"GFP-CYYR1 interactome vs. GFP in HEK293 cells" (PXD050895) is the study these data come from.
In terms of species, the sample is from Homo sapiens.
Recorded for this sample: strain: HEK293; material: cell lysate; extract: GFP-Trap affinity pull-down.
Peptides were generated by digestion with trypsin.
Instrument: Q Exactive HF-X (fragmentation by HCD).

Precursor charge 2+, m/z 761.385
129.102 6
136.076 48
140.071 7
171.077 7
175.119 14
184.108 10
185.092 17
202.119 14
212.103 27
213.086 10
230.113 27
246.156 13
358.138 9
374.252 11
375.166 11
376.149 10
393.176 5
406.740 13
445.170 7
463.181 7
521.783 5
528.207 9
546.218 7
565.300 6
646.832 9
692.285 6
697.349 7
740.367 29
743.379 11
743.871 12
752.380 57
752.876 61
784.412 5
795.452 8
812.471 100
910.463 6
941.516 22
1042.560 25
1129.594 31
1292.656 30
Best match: QTYSTEPNNLKAR 99%
Mods: none; Share of listed intensity explained: 80%; Backbone bonds with an ion: 9 of 12; Taxon: Homo sapiens
Ion assignments:
| m/z | ion |
|---|---|
| 136.076 | imm(Y) |
| 175.119 | y1 |
| 202.119 | a2 |
| 212.103 | b2-H2O |
| 213.086 | b2-NH3 |
| 230.113 | b2 |
| 246.156 | y2 |
| 374.252 | y3 |
| 375.166 | b3-H2O |
| 376.149 | b3-NH3 |
| 393.176 | b3 |
| 406.740 | y7 2+ |
| 463.181 | b4-NH3 |
| 521.783 | y9 2+ |
| 565.300 | y10 2+ |
| 646.832 | y11 2+ |
| 692.285 | b6-H2O |
| 697.349 | y12 2+ |
| 752.380 | precursor-H2O 2+ |
| 752.876 | precursor-NH3 2+ |
| 795.452 | y7-NH3 |
| 812.471 | y7 |
| 941.516 | y8 |
| 1042.560 | y9 |
| 1129.594 | y10 |
| 1292.656 | y11 |